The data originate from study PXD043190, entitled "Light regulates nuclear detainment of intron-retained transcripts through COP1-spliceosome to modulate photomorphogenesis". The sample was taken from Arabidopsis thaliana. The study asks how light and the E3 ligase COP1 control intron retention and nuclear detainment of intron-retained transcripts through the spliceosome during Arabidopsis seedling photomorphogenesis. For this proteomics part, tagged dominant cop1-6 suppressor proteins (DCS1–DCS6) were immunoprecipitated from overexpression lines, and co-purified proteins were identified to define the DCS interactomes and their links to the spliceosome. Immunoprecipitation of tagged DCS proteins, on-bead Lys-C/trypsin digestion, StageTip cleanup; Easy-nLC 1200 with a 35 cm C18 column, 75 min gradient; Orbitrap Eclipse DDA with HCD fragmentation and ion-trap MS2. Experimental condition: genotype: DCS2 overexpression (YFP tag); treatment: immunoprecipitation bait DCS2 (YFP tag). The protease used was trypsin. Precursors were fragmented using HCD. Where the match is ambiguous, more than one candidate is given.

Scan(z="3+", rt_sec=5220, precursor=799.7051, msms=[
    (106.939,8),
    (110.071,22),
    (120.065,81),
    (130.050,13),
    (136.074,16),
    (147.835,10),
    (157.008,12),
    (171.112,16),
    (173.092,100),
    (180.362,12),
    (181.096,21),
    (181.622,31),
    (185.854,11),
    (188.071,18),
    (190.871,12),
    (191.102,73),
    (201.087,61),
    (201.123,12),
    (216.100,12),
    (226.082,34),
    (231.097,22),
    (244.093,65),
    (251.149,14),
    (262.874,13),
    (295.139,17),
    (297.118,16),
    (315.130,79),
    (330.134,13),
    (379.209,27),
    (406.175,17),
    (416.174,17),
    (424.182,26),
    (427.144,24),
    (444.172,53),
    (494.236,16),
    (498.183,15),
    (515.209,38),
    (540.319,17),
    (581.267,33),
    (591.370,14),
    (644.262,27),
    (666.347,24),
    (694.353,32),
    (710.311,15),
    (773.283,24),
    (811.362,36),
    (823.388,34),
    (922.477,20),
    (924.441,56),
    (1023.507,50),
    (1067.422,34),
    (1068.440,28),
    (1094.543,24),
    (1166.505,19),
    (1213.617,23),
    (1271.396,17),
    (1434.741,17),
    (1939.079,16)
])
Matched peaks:
m/z 173.09: a2
m/z 120.07: y1
m/z 315.13: b3
m/z 191.10: y2
m/z 244.09: int EN
m/z 201.09: b2
m/z 444.17: b4
m/z 515.21: b5
m/z 226.08: int EN-18
m/z 1067.42: b11-18
m/z 379.21: int IQH
m/z 644.26: b6
m/z 427.14: b4-17
m/z 773.28: b7
m/z 1094.54: y10-18
m/z 1213.62: y11
m/z 231.10: int TE
m/z 110.07: imm. H
m/z 1166.51: b12-18
m/z 416.17: a4
m/z 540.32: y5
m/z 171.11: int VA
m/z 494.24: int DIQH
m/z 297.12: b3-18
m/z 498.18: b5-17
m/z 251.15: int HI
m/z 201.12: int TV
Proposed sequence: AENEAEEGGPTVTESDIQHIVAT, probability 90%
Mods: none
Molecular formula: C99H157N27O42
Precursor mass error: -1.9 ppm
Bond coverage: 10 of 22
Measured neutral mass: 2396.093 Da
Residues the ladder does not order: A1-E2, G8-V12, T13-Q18, H19-V21